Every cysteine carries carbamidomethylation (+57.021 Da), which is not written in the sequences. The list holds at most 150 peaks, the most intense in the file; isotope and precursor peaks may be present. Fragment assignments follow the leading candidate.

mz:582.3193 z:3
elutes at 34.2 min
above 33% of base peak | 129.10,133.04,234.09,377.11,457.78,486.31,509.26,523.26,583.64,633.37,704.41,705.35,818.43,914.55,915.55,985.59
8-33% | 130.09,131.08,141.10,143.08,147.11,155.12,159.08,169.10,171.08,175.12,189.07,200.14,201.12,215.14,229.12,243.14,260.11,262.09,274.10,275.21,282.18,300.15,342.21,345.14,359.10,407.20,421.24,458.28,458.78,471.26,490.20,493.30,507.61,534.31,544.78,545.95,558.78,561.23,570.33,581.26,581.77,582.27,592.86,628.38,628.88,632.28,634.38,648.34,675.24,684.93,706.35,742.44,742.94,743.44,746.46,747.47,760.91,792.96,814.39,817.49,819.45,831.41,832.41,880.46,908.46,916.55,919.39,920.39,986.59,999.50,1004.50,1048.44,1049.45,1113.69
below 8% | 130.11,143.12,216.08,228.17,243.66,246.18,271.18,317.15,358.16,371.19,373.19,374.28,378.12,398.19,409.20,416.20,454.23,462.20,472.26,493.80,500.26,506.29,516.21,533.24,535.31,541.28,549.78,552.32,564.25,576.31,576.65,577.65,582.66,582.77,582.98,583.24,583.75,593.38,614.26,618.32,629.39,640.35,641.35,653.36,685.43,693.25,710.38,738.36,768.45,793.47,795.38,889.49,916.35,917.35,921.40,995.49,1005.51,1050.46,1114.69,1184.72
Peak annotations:
* 147.11 = y(1) +K
* 275.21 = y(2) +K
* 374.28 = y(3) +V
* 534.31 = y(4) +C
* 633.37 = y(5) +V
* 746.46 = y(6) +I
* 817.49 = y(7) +A
* 914.55 = y(8) +P
* 457.78 = y(8)²⁺
* 985.59 = y(9) +A
* 493.30 = y(9)²⁺
* 1113.69 = y(10) +K
* 1184.72 = y(11) +A
* 592.86 = y(11)²⁺
* 628.38 = y(12)²⁺ +A
* 684.93 = y(13)²⁺ +L
* 742.44 = y(14)²⁺ +D
* 792.96 = y(15)²⁺ +T
* 262.09 = b(2) +CT
* 377.11 = b(3) +D
* 490.20 = b(4) +L
* 561.23 = b(5) +A
* 632.28 = b(6) +A
* 831.41 = b(8) +KA
* 416.20 = b(8)²⁺
* 999.50 = b(10) +PA
* 500.26 = b(10)²⁺
* 129.10 = y(1)-H2O
* 130.09 = y(1)-NH3
* 359.10 = b(3)-H2O
* 614.26 = b(6)-H2O
* 814.39 = b(8)-NH3
* 407.20 = b(8)-H2O²⁺
* 133.04 = a(1)
* 234.09 = a(2)
* 462.20 = a(4)
* 533.24 = a(5)
* 576.31 = precursor-H2O³⁺
* 576.65 = precursor-NH3³⁺
* 141.10 = AP-CO internal
* 143.08 = AA internal
* 169.10 = AP internal
* 200.14 = AK internal
* 201.12 = DL-CO internal
* 228.17 = VK internal
* 229.12 = DL internal
* 260.11 = VC internal
* 271.18 = AAK internal
* 282.18 = PAI internal
* 300.15 = DLA internal
* 342.21 = AAKA internal
* 371.19 = DLAA internal
* 373.19 = IVC internal
* 472.26 = IVCV internal
* 640.35 = PAIVCV internal
* 130.11 = y(1)-H2O isotope
* 378.12 = b(3) isotope
* 458.28 = y(8)²⁺ isotope
* 458.78 = y(8)²⁺ 2nd isotope
* 493.80 = y(9)²⁺ isotope
* 535.31 = y(4) isotope
* 628.88 = y(12)²⁺ isotope
* 629.39 = y(12)²⁺ 2nd isotope
* 634.38 = y(5) isotope
* 641.35 = PAIVCV internal isotope
* 685.43 = y(13)²⁺ isotope
* 742.94 = y(14)²⁺ isotope
* 743.44 = y(14)²⁺ 2nd isotope
* 793.47 = y(15)²⁺ isotope
* 832.41 = b(8) isotope
* 915.55 = y(8) isotope
* 916.55 = y(8) 2nd isotope
* 986.59 = y(9) isotope
* 1114.69 = y(10) isotope
Peptide matches: {"CTDLAAKAPAIVCVKK": "99%"}
Mods: only the fixed ones
Molecular formula: C75H133N21O22S2
Precursor mass error: -0.8 ppm
Bonds covered: 15 of 15
Precursor neutral mass: 1743.936 Da
Looks chimeric with: SADAIGSDALSR, charge 2, m/z 581.79; its peaks: b(2) 159.08, y(1) 175.12, b(3) 274.10, b(4) 345.14, y(7) 705.35, y(10) 1004.50

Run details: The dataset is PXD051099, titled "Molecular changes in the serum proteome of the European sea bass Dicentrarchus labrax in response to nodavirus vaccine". Sample species: Dicentrarchus labrax. Experimental condition: material: blood serum. The digest was prepared with trypsin. These spectra were measured on Orbitrap Exploris 480.